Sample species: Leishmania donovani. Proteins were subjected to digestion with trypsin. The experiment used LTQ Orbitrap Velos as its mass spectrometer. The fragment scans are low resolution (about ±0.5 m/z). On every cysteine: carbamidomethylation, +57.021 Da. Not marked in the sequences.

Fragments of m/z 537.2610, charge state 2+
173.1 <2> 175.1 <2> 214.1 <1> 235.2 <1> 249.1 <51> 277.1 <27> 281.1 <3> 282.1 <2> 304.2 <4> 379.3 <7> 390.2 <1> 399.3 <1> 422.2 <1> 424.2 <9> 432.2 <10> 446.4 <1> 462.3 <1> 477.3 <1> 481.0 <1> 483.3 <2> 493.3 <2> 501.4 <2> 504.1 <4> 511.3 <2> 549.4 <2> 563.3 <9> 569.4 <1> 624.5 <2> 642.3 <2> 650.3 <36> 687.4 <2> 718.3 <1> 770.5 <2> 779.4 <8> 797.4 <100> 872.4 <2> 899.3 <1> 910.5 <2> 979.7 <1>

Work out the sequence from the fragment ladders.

Precursor: m/z 537.2610; charge: 2+; neutral mass: 1072.507 Da.

y ladder (C-terminus first), start = water + proton (19.018):
y1 175.1: +156.1 = R
y2 304.2: +129.1 = E
y3 432.2: +128.0 = K/Q
y4 563.3: +131.1 = M
y5 650.3: +87.0 = S
y6 797.4: +147.1 = F
y7 910.5: +113.1 = L/I
From the end of the y ladder to the whole peptide (MH+): 163.0 = Y

b ions, from the N-terminus, starting at a proton (1.007):
b2 277.1: +276.1 = possibly E + F, or E + M(+15.99), or L/I + Y
b3 424.2: +147.1 = F
b4 511.3: +87.1 = S
b5 642.3: +131.0 = M
b6 770.5: +128.2 = K/Q
From the last b ion up to MH+ less water: 285.0 = possibly E + R, or V + W

The matching sequence is YLFSMQER, which has a calculated mass of 1072.501 Da. Caveat: nothing in these steps tells L from I or K from Q.

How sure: high
Peak annotations: 175.1 -> y1, 304.2 -> y2, 432.2 -> y3, 563.3 -> y4, 650.3 -> y5, 797.4 -> y6, 910.5 -> y7, 277.1 -> b2, 424.2 -> b3, 511.3 -> b4, 642.3 -> b5, 770.5 -> b6, 779.4 -> y6-H2O, 493.3 -> b4-H2O, 249.1 -> a2, 483.3 -> a4